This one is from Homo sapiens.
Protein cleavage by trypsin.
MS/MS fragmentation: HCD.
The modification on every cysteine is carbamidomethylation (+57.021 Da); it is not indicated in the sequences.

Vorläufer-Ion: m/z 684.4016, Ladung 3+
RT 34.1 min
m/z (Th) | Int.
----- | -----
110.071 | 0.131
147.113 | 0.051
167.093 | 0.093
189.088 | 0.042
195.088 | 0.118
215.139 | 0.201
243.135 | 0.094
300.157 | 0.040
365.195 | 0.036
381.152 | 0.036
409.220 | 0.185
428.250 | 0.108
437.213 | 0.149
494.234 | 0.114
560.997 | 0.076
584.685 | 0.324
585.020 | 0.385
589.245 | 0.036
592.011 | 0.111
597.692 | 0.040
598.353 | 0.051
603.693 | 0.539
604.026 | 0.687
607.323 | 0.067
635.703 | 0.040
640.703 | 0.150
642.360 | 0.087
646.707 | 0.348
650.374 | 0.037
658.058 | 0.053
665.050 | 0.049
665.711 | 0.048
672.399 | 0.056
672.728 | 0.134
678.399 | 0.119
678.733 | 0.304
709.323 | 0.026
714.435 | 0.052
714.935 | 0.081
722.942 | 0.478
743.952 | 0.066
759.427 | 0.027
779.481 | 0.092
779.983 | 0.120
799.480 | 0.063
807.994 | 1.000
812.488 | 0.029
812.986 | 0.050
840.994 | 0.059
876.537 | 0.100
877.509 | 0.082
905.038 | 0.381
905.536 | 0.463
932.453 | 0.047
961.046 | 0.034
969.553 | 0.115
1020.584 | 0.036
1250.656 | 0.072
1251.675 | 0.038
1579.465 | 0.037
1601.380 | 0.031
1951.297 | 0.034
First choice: LEGHGLPANLPRRLVPPSK
ID confidence: 0.90
Lower-ranked matches: none
Mods: none; Calculated monoisotopic mass: 2050.1800 Da; Precursor error: +1.5 ppm; Bonds covered: 8 of 18
Fragment ions: Imm-H 110.071, y1 147.113, int(GH-CO) 167.093, int(GH) 195.088, a2 215.139, b2 243.135, b3 300.157, int(GHGL) 365.195, int(EGHG) 381.152, a4 409.220, y4 428.250, b4 437.213, b5 494.234, y16+++ 584.685, y16+++ isotope 585.020, y17+++ 603.693, y17+++ isotope 604.026, b6 607.323, y18+++ 646.707, precursor-H2O+++ 678.399, precursor-NH3+++ 678.733, y13-NH3++ 714.435, y13-NH3++ isotope 714.935, y13++ 722.942, y14++ 779.481, y14++ isotope 779.983, y15-NH3++ 799.480, y15++ 807.994, b15++ 812.488, b15++ isotope 812.986, y16++ 876.537, y17++ 905.038, y17++ isotope 905.536, y18-NH3++ 961.046, y18++ 969.553